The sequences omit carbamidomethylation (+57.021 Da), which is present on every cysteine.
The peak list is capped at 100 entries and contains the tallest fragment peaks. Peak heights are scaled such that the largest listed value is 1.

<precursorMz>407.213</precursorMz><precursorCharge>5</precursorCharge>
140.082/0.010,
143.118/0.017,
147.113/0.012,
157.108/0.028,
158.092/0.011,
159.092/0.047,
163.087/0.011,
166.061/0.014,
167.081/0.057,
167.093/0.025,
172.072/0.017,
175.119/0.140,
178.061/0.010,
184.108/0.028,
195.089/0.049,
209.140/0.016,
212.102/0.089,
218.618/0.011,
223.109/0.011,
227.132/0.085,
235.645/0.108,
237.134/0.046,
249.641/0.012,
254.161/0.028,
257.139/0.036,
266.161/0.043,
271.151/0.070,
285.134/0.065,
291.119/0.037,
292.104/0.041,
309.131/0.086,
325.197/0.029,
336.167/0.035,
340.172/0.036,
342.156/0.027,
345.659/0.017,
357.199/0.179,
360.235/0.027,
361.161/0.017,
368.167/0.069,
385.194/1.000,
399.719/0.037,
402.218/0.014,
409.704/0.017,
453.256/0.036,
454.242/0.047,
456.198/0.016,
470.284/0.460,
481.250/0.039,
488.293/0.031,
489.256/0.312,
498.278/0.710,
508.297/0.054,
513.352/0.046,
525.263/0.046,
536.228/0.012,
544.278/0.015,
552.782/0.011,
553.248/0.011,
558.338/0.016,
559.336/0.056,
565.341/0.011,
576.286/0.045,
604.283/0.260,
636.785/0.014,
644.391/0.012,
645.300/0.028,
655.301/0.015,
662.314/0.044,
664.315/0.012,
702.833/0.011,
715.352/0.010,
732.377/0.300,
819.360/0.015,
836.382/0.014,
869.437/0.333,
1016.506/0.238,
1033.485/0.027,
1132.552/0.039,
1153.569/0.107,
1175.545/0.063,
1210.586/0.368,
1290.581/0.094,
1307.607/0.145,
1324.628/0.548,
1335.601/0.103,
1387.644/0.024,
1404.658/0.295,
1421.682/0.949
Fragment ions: 175.119 = y1 +R | 489.256 = y3 +WQ | 604.283 = y4 +D | 732.377 = y5 +K | 869.437 = y6 +H | 1016.506 = y7 +F | 1153.569 = y8 +H | 1210.586 = y9 +G | 1324.628 = y10 +N | 1421.682 = y11 +P | 271.151 = b2 +RN | 385.194 = b3 +N | 498.278 = b4 +I | 249.641 = b4(2+) | 157.108 = y1-H2O | 158.092 = y1-NH3 | 715.352 = y5-NH3 | 1307.607 = y10-NH3 | 1404.658 = y11-NH3 | 702.833 = y11-NH3(2+) | 368.167 = b3-NH3 | 481.250 = b4-NH3 | 357.199 = a3 | 470.284 = a4 | 167.093 = internal GH-CO | 172.072 = internal NG | 184.108 = internal PN-CO | 195.089 = internal GH | 212.102 = internal PN | 257.139 = internal HF-CO | 266.161 = internal HK | 285.134 = internal HF | 309.131 = internal NGH | 342.156 = internal GHF | 456.198 = internal NGHF | 553.248 = internal PNGHF | 159.092 = imm(W)
Best candidate: RNNIIPNGHFHKDWQR
Conf.: 0.99
Modified residues: none
Bond coverage: 13 of 15

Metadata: Species of origin: Nematostella vectensis. Protease: trypsin. Run on Q Exactive. These are deconvoluted peaks, so an ion of higher charge, the precursor included, can appear at its 1+ m/z.